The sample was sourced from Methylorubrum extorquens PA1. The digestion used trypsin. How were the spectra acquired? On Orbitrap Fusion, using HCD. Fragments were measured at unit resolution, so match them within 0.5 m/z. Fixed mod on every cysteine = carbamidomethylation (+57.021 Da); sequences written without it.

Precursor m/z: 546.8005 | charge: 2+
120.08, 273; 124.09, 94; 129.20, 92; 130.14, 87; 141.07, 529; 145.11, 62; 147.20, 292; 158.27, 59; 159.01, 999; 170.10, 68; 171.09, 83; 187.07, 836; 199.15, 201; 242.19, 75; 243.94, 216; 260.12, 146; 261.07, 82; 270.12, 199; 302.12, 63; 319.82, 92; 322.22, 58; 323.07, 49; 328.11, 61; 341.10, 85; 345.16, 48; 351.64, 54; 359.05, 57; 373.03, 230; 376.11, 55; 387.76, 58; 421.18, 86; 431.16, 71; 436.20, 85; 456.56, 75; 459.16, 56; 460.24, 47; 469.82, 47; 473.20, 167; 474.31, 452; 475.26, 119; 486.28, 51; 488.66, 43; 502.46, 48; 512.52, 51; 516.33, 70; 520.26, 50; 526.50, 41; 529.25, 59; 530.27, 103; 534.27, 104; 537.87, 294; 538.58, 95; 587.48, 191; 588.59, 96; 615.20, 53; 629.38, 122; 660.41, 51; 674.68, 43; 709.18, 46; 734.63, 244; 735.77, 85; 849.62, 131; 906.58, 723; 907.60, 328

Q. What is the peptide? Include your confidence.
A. GEGDFLTLLK
Confidence in the match: 99%

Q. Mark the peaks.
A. 120.08 imm(F), 129.20 y1-H2O+, 147.20 y1+, 159.01 a2+, 187.07 b2+, 242.19 y2-H2O+, 243.94 b3+, 260.12 y2+, 341.10 b4-H2O+, 359.05 b4+, 474.31 y4+, 475.26 y4+ iso1, 537.87 parent-H2O++, 587.48 y5+, 588.59 y5+ iso1, 734.63 y6+, 735.77 y6+ iso1, 849.62 y7+, 906.58 y8+, 907.60 y8+ iso1